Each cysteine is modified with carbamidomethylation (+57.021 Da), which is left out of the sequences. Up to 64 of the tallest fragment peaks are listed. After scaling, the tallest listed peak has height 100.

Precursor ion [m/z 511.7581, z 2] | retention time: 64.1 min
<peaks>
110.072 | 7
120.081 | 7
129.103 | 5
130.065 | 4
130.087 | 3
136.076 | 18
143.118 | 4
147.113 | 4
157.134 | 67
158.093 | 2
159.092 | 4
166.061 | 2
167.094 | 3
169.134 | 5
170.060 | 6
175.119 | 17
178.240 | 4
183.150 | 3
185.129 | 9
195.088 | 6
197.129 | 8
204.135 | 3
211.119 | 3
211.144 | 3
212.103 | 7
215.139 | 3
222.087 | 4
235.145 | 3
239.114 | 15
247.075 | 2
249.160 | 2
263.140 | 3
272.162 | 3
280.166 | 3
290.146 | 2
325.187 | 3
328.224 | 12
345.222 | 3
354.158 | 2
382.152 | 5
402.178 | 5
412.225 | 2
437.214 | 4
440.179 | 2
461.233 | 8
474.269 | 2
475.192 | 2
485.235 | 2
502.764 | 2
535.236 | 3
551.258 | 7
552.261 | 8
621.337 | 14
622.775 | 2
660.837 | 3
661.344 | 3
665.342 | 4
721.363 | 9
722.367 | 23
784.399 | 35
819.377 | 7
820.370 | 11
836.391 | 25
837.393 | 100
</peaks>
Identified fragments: y1 +R at 175.119 | y3 +IG at 345.222 | y4 +E at 474.269 | y5 +F at 621.337 | y6 +Y at 784.399 | y7++ +H at 461.233 | b2 +TH at 239.114 | b3 +Y at 402.178 | y1-NH3 at 158.093 | a2 at 211.119 | int(YFE) at 440.179 | immonium H at 110.072 | immonium F at 120.081 | immonium Y at 136.076
Peptide: THYFEIGR (prob. 99%)
Monoisotopic mass: 1021.4981 Da; Cleavages seen: 6 of 7; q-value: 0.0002; Observed mass: 1021.502 Da

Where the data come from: The biological material was derived from Moorella thermoacetica ATCC 39073. The sample: strain: ATCC 39073. Peptides were produced with trypsin as the protease. MS instrument: Orbitrap Fusion Lumos | fragmentation: HCD.